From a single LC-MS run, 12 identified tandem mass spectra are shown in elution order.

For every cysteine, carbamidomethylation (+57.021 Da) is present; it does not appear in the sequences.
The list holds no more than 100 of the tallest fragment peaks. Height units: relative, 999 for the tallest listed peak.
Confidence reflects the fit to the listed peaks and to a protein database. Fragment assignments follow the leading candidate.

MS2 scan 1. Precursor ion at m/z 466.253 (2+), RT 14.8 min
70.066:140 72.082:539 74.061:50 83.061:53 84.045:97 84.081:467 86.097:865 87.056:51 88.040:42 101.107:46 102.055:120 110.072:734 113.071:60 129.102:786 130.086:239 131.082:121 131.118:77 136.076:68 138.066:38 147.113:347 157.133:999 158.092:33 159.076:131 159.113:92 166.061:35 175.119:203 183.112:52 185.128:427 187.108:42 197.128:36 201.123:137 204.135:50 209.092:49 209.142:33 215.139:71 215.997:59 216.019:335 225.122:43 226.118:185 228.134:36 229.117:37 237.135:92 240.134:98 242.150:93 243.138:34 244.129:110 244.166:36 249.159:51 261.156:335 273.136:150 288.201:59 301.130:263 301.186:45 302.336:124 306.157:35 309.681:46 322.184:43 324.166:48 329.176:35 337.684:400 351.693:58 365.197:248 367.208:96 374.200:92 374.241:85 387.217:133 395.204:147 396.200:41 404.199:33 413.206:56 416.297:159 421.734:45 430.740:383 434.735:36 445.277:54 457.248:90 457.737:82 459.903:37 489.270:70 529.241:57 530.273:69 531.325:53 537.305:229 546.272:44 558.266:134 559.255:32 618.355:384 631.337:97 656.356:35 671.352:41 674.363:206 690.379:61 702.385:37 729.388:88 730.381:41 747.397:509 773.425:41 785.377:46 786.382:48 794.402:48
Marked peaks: 72.082 V immonium; 84.081 K-NH3 immonium; 86.097 L/I immonium; 87.056 N immonium; 101.107 K immonium; 110.072 H immonium; 129.102 y1-H2O; 130.086 y1-NH3; 131.082 a2; 136.076 Y immonium; 147.113 y1; 159.076 b2; 240.134 b3-H2O; 244.129 y2-NH3; 261.156 y2; 306.157 internal-SVH-H2O; 324.166 internal-SVH; 329.176 y5-NH3++; 337.684 y5++; 367.208 a4; 374.241 y3; 387.217 y6++; 395.204 b4; 421.734 y7-H2O++; 430.740 y7++; 457.248 precursor-H2O++; 457.737 precursor-NH3++; 530.273 a5; 537.305 y4; 558.266 b5; 671.352 b6; 674.363 y5; 773.425 y6
First choice: ASVHYLNK
P(correct): 99%
Modified residues: none | Elemental formula: C42H66N12O12 | Observed mass: 930.491 Da

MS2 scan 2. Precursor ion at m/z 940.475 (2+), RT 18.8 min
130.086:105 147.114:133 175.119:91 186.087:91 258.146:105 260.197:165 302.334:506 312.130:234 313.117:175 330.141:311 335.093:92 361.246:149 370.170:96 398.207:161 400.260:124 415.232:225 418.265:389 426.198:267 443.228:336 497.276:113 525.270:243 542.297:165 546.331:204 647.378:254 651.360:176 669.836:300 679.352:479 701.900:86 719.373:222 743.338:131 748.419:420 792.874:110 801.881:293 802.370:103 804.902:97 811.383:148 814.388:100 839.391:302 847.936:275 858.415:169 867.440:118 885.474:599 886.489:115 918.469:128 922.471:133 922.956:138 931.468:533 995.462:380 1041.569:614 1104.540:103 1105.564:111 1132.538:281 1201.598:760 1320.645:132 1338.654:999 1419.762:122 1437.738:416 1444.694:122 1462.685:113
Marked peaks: 130.086 y1-NH3; 147.114 y1; 186.087 b2; 258.146 internal-SGI; 260.197 y2; 312.130 b4-H2O; 313.117 b4-NH3; 330.141 b4; 361.246 y3; 400.260 y4-H2O; 415.232 a5; 418.265 y4; 426.198 b5-NH3; 443.228 b5; 525.270 b6-NH3; 542.297 b6; 546.331 y5; 647.378 y6; 651.360 a7; 669.836 y12++; 679.352 b7; 719.373 y13++; 748.419 y7; 801.881 b16-H2O++; 802.370 b16-NH3++; 839.391 b8; 847.936 y16++; 858.415 b17-H2O++; 867.440 b17++; 885.474 y8; 931.468 precursor-H2O++; 995.462 b10; 1041.569 y10; 1104.540 a11; 1132.538 b11; 1201.598 y11; 1320.645 y12-H2O; 1338.654 y12; 1437.738 y13; 1444.694 b14-H2O; 1462.685 b14
First choice: ANSGIVHCGVHTTQGTLK
P(correct): 99%
Modified residues: only the fixed ones | Elemental formula: C78H130N26O26S | Observed mass: 1878.935 Da

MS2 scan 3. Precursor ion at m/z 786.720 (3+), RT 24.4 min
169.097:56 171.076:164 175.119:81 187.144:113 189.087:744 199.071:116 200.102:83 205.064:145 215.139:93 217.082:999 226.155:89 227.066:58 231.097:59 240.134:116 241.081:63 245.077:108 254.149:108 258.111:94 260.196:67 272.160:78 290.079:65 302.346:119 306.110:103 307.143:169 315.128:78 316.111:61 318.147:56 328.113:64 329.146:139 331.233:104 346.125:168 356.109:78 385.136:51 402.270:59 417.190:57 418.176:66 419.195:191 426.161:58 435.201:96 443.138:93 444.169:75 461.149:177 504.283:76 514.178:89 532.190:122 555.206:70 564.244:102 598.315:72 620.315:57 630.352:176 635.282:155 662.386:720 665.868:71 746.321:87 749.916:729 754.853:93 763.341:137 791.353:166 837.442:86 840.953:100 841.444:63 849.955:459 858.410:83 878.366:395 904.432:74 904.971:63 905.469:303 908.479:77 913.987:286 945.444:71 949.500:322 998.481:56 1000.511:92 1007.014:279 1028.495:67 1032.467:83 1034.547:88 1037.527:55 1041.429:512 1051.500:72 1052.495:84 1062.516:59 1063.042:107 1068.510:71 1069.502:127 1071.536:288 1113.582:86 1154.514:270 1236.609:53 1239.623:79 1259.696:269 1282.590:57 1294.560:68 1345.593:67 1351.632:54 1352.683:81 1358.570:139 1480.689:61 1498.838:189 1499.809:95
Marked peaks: 169.097 internal-AP; 189.087 a2; 199.071 b2-H2O; 200.102 internal-AQ; 217.082 b2; 226.155 internal-PK; 227.066 internal-ED-H2O; 240.134 internal-APA; 245.077 internal-ED; 260.196 y2; 315.128 internal-DAQ; 316.111 internal-EDA; 328.113 b3-H2O; 329.146 internal-AQE; 331.233 y3; 346.125 b3; 402.270 y4; 443.138 b4-H2O; 444.169 internal-EDAQ; 461.149 b4; 514.178 b5-H2O; 532.190 b5; 598.315 internal-PKKED; 630.352 y11++; 662.386 y6; 665.868 y12++; 749.916 y14++; 840.953 y16-H2O++; 841.444 y16-NH3++; 849.955 y16++; 904.971 y17-H2O++; 905.469 y17-NH3++; 913.987 y17++; 949.500 y18++; 1007.014 y19++; 1034.547 y9; 1071.536 y20++; 1259.696 y11; 1498.838 y14
First choice: SEEDAQEAPAAPKKEDPYAALK
P(correct): 99%
Modified residues: none | Elemental formula: C102H160N26O38 | Observed mass: 2357.138 Da
Further peaks fit a co-eluting peptide: ITGM(+15.99)LYDQAEQCK, 2+, precursor 786.85. Ions: 215.139 b2; 272.160 b3; 307.143 y2; 419.195 b4; 435.201 y3; 564.244 y4; 635.282 y5; 763.341 y6; 878.366 y7; 1041.429 y8; 1154.514 y9; 1358.570 y11

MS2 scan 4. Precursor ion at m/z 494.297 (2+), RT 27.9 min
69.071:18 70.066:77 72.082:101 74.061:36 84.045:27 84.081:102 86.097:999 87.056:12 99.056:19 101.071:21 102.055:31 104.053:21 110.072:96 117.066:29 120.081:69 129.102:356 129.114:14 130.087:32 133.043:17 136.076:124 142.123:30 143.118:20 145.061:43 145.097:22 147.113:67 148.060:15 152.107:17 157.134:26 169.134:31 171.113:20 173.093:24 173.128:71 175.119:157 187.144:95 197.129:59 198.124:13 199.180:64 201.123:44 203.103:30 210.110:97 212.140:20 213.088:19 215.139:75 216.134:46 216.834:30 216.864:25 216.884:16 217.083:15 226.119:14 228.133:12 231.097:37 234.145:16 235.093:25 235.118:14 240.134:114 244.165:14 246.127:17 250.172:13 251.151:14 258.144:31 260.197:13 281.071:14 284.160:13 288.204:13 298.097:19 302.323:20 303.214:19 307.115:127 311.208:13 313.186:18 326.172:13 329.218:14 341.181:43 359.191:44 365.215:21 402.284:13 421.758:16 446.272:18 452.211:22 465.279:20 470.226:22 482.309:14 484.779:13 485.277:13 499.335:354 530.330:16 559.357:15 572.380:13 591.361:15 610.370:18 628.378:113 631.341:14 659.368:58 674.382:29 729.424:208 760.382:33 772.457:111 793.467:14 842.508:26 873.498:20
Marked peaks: 84.045 E-H2O immonium; 84.081 K-NH3 immonium; 86.097 L/I immonium; 102.055 E immonium; 129.114 R immonium; 175.119 y1; 198.124 b2-H2O; 216.134 b2; 288.204 y2; 311.208 b3-H2O; 329.218 b3; 530.330 y4; 659.368 y5; 772.457 y6
First choice: SKIEELLR
P(correct): 95%
Modified residues: none | Elemental formula: C43H78N12O14 | Observed mass: 986.579 Da

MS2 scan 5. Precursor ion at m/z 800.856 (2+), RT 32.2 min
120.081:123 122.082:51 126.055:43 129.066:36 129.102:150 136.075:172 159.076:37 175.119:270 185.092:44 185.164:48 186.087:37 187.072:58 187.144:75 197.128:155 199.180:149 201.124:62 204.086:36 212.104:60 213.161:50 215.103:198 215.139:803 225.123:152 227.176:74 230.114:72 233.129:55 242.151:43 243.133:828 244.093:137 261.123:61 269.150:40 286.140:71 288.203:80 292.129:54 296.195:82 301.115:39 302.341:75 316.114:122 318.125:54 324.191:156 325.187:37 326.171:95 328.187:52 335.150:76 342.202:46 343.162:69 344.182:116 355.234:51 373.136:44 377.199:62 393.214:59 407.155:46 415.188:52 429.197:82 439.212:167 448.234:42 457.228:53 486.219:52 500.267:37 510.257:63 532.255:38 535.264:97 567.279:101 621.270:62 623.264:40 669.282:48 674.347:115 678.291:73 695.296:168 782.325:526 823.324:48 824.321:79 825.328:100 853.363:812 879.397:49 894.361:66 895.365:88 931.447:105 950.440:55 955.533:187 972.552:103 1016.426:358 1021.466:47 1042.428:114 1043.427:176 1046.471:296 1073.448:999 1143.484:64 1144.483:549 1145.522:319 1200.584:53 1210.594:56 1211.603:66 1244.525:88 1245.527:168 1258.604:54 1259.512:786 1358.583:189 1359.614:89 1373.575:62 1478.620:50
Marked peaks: 129.066 internal-AG; 136.075 Y immonium; 159.076 internal-AS; 175.119 y1; 185.164 internal-LV-CO; 187.072 internal-DA; 201.124 internal-SL; 213.161 internal-LV; 215.103 internal-VD; 215.139 a2; 225.123 b2-H2O; 243.133 b2; 244.093 internal-DAG; 286.140 internal-VDA; 292.129 internal-AGY; 318.125 y2-NH3; 324.191 b3-H2O; 328.187 internal-LVD; 335.150 y2; 342.202 b3; 343.162 internal-VDAG; 407.155 internal-DAGY; 448.234 y3; 457.228 b4; 510.257 b5-H2O; 535.264 y4; 567.279 b6-H2O; 695.296 y5; 782.325 y6; 853.363 y7; 1016.426 y8; 1073.448 y9; 1144.483 y10; 1259.512 y11; 1358.583 y12
First choice: ELVDAGYASCSLCR
P(correct): 99%
Modified residues: only the fixed ones | Elemental formula: C65H105N19O24S2 | Observed mass: 1599.697 Da
Further peaks fit a co-eluting peptide: LETLVDEQGAEIER, 2+, precursor 801.40. Ions: 344.182 b3; 674.347 y6; 931.447 y8; 1046.471 y9

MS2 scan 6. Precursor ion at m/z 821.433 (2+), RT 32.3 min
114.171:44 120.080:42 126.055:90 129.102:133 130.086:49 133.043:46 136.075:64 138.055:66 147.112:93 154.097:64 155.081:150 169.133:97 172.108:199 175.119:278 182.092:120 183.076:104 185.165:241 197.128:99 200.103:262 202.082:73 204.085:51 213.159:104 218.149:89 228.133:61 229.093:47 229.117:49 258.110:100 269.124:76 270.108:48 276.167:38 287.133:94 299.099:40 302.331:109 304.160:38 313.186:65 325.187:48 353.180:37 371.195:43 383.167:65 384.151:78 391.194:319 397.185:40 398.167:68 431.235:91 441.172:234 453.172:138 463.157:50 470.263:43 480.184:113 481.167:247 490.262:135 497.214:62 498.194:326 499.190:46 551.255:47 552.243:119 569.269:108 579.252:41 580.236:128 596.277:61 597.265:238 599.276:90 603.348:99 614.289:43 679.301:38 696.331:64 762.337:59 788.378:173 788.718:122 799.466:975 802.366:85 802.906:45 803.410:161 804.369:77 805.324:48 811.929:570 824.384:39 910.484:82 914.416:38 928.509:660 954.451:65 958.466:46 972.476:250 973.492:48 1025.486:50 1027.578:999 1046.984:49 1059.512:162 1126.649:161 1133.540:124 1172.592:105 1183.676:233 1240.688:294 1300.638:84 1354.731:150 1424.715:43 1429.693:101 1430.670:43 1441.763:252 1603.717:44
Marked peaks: 169.133 internal-PV-CO; 172.108 a2; 175.119 y1; 182.092 b2-H2O; 183.076 b2-NH3; 185.165 internal-VL-CO; 197.128 internal-PV; 200.103 b2; 202.082 internal-SN; 213.159 internal-VL; 229.093 internal-NGG; 229.117 internal-VE; 269.124 b3-H2O; 270.108 b3-NH3; 287.133 b3; 304.160 y2; 313.186 internal-GGVV; 383.167 b4-H2O; 384.151 b4-NH3; 391.194 y3; 441.172 b5-NH3; 490.262 y4; 497.214 b6-H2O; 498.194 b6-NH3; 596.277 b7-H2O; 597.265 b7-NH3; 603.348 y5; 614.289 b7; 696.331 b8-NH3; 799.466 y7; 811.929 precursor-H2O++; 824.384 b9-H2O; 928.509 y8; 1027.578 y9; 1126.649 y10; 1183.676 y11; 1240.688 y12; 1354.731 y13; 1441.763 y14
First choice: QASNGGVVEPVLVSER isolated at M+1
P(correct): 90%
Modified residues: none | Elemental formula: C69H117N21O25 | Observed mass: 1640.851 Da (M+1 peak)

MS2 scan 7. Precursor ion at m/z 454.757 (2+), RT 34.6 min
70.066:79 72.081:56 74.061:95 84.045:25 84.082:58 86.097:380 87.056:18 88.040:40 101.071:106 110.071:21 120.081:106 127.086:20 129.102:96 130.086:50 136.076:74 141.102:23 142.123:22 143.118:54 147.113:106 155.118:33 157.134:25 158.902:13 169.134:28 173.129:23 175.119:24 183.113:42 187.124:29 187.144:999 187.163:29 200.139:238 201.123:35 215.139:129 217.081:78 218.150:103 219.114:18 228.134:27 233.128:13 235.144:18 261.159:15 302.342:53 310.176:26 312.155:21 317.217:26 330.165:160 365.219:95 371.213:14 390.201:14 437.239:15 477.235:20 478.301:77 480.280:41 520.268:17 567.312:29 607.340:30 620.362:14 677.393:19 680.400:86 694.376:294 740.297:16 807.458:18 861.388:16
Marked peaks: 74.061 a1; 84.045 E-H2O immonium; 84.082 K-NH3 immonium; 86.097 L/I immonium; 120.081 F immonium; 129.102 y1-H2O; 130.086 y1-NH3; 147.113 y1; 187.144 a2; 200.139 y2-H2O; 201.123 y2-NH3; 215.139 b2; 217.081 internal-SE; 218.150 y2; 219.114 internal-FA; 261.159 internal-LF; 312.155 internal-LSE-H2O; 330.165 internal-LSE; 365.219 y3; 390.201 internal-ELF; 477.235 internal-SELF; 478.301 y4; 607.340 y5; 694.376 y6; 807.458 y7
First choice: TLSELFAK
P(correct): 99%
Modified residues: none | Elemental formula: C42H69N9O13 | Observed mass: 907.499 Da

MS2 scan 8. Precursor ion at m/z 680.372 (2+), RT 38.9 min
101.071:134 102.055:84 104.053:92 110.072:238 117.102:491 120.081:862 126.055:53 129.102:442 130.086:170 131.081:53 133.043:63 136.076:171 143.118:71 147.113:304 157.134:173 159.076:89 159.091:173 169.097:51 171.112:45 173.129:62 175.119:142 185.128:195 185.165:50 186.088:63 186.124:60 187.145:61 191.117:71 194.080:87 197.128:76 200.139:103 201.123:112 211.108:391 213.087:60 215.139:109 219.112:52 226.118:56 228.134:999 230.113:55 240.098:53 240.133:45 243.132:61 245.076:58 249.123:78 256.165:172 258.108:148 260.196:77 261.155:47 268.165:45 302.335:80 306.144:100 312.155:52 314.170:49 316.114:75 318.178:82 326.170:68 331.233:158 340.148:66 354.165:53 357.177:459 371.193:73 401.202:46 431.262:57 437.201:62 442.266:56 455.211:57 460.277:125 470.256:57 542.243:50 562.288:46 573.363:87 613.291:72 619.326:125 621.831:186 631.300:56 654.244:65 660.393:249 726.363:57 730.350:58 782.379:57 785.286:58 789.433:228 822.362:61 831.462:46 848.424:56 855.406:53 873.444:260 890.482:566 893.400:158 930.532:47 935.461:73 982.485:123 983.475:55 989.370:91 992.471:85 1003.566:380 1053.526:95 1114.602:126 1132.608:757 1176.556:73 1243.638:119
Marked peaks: 101.071 Q immonium; 102.055 E immonium; 129.102 y1-H2O; 130.086 y1-NH3; 147.113 y1; 157.134 internal-AL-CO; 173.129 internal-SL-CO; 185.128 internal-AL; 187.145 internal-LT-CO; 197.128 internal-LT-H2O; 200.139 a2; 201.123 internal-SL; 211.108 b2-NH3; 215.139 internal-LT; 228.134 b2; 230.113 internal-QE-CO; 240.098 internal-QE-H2O; 243.132 internal-EL; 258.108 internal-QE; 260.196 y2; 314.170 internal-LEA; 331.233 y3; 340.148 b3-NH3; 357.177 b3; 371.193 internal-QEL; 401.202 internal-SLEA; 442.266 y4-H2O; 460.277 y4; 470.256 b4; 573.363 y5; 621.831 y11-H2O++; 660.393 y6; 789.433 y7; 890.482 y8; 1003.566 y9; 1114.602 y10-H2O; 1132.608 y10; 1243.638 y11-NH3
First choice: VQELTESLEALK
P(correct): 99%
Modified residues: none | Elemental formula: C59H102N14O22 | Observed mass: 1358.729 Da

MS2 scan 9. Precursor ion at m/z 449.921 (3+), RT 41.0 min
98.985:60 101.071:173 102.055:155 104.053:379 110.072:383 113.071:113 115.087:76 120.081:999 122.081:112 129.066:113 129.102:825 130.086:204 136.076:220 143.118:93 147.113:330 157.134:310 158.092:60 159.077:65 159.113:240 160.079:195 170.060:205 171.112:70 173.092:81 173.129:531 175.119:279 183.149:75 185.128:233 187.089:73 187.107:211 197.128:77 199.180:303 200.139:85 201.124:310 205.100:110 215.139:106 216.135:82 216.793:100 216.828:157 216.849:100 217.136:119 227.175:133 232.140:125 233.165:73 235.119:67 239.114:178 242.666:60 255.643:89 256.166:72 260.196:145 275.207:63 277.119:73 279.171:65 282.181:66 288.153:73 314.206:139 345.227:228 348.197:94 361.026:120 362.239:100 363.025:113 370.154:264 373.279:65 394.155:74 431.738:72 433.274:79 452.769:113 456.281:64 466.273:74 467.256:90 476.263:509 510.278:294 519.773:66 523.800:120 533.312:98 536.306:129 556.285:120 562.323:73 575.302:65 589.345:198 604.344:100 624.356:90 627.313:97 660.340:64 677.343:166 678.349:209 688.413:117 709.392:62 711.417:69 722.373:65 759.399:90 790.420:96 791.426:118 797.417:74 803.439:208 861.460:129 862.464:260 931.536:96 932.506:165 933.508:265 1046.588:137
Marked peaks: 104.053 M immonium; 158.092 y1-NH3; 175.119 y1; 205.100 a2; 232.140 y2; 345.227 y3; 466.273 y8++; 476.263 y4; 589.345 y5; 660.340 b6; 688.413 y6; 759.399 b7; 803.439 y7; 931.536 y8
First choice: MTALKDVIMLGR
P(correct): 99%
Modified residues: none | Elemental formula: C58H106N16O16S2 | Observed mass: 1346.741 Da
Further peaks fit a co-eluting peptide: VSILAAIDEASKK, 3+, precursor 448.93. Ions: 147.113 y1; 187.107 b2; 275.207 y2; 362.239 y3; 433.274 y4; 677.343 y6; 861.460 y8; 932.506 y9

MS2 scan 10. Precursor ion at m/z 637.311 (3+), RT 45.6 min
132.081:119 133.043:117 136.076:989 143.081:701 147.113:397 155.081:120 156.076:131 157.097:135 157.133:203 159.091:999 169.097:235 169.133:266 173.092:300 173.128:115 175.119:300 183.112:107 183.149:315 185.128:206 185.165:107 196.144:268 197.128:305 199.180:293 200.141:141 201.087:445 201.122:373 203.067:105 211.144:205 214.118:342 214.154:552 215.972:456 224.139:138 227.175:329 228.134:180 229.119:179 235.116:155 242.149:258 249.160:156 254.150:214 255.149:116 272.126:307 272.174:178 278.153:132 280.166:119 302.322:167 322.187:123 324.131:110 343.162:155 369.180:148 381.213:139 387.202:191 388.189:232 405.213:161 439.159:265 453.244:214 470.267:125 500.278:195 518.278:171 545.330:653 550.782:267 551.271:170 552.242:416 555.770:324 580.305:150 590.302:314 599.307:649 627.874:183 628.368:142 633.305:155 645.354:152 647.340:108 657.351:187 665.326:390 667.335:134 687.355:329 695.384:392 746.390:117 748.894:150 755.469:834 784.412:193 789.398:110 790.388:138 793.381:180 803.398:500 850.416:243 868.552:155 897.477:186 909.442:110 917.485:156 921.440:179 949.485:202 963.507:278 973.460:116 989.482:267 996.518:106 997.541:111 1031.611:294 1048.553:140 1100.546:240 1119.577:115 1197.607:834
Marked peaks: 147.113 y1; 159.091 W immonium; 324.131 b3; 381.213 y3; 388.189 b7-H2O++; 439.159 b4; 518.278 y4; 552.242 b5; 633.305 y5; 665.326 b6; 746.390 y6; 793.381 b7; 803.398 y7; 921.440 b8; 989.482 y8
First choice: DAHDLLQQWGLDHSFK
P(correct): 99%
Modified residues: none | Elemental formula: C86H124N24O26 | Observed mass: 1908.911 Da
Further peaks fit a co-eluting peptide: LLVVYPWTQR, 2+, precursor 637.87. Ions: 175.119 y1; 227.175 b2; 590.302 y4; 687.355 y5; 850.416 y6; 949.485 y7; 1048.553 y8

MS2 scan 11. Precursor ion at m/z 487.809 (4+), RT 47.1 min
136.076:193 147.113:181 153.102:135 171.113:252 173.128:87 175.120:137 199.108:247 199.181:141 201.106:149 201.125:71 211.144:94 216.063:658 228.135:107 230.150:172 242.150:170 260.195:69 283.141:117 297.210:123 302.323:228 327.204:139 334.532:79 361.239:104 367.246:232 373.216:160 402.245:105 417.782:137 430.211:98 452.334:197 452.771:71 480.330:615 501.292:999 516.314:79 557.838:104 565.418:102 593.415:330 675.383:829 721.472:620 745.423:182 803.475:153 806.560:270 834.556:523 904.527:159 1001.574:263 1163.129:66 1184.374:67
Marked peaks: 147.113 y1; 171.113 internal-PT-CO; 175.120 b3-H2O++; 199.108 internal-PT; 211.144 internal-PL; 230.150 internal-TK; 242.150 internal-LQ; 283.141 internal-PGQ; 297.210 b5++; 327.204 internal-PTK; 334.532 y9+++; 361.239 b6++; 367.246 b3; 402.245 y7++; 417.782 b7++; 430.211 internal-PGQF; 452.334 a4; 452.771 y8++; 480.330 b4; 501.292 y9++; 557.838 y10++; 565.418 a5; 593.415 b5; 675.383 y6; 721.472 b6; 803.475 y7; 806.560 a7; 834.556 b7; 904.527 y8; 1001.574 y9
First choice: RPLILQLIPTKPGQFVK
P(correct): 99%
Modified residues: none | Elemental formula: C93H158N24O21 | Observed mass: 1947.207 Da

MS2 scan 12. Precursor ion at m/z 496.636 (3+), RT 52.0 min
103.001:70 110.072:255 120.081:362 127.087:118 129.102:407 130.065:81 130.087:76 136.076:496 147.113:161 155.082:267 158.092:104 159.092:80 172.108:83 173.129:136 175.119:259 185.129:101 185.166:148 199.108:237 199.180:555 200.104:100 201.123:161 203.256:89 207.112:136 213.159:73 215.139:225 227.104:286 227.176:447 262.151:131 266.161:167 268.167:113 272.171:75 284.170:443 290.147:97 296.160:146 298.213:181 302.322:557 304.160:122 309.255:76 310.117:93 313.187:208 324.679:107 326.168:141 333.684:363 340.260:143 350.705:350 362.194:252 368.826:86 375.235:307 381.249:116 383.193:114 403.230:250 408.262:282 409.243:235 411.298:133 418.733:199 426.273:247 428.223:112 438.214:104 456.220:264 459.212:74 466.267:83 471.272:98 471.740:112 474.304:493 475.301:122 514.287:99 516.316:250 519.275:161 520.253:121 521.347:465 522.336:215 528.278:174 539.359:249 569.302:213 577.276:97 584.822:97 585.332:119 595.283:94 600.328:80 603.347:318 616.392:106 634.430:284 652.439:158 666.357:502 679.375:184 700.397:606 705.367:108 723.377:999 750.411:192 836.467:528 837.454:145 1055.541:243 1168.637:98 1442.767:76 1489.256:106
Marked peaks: 110.072 H immonium; 129.102 y1-H2O; 130.087 y1-NH3; 147.113 y1; 172.108 a2; 200.104 b2; 266.161 y2-H2O; 268.167 internal-LGP; 284.170 y2; 296.160 b3-NH3; 298.213 internal-ALL; 310.117 internal-GDH; 313.187 b3; 324.679 y6-H2O++; 333.684 y6++; 340.260 internal-LLL; 362.194 y7++; 381.249 internal-LLGP; 383.193 internal-PLGD; 408.262 b4-H2O; 409.243 b4-NH3; 411.298 internal-ALLL; 418.733 y8++; 426.273 b4; 438.214 y4-H2O; 456.220 y4; 466.267 y9-H2O++; 520.253 internal-PLGDH; 521.347 b5-H2O; 522.336 b5-NH3; 539.359 b5; 569.302 y5; 634.430 b6-H2O; 652.439 b6; 666.357 y6; 705.367 y7-H2O; 723.377 y7; 836.467 y8
First choice: QALLLLLGPLGDHK
P(correct): 99%
Modified residues: none | Elemental formula: C69H118N18O18 | Observed mass: 1486.886 Da
Further peaks fit a co-eluting peptide: FKVDHDISLIIPEVLSR, 4+, precursor 496.03. Ions: 175.119 y1; 262.151 y2; 375.235 y3; 474.304 y4; 603.347 y5; 700.397 y6; 1168.637 b10

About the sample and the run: Sample: Giardia duodenalis assemblage B. Sample conditions: strain: WBC6; material: trophozoites; genotype: wild type (untransfected); medium: modified TYI-S-33. Digest: trypsin. Fragmentation: HCD; instrument: Q Exactive HF.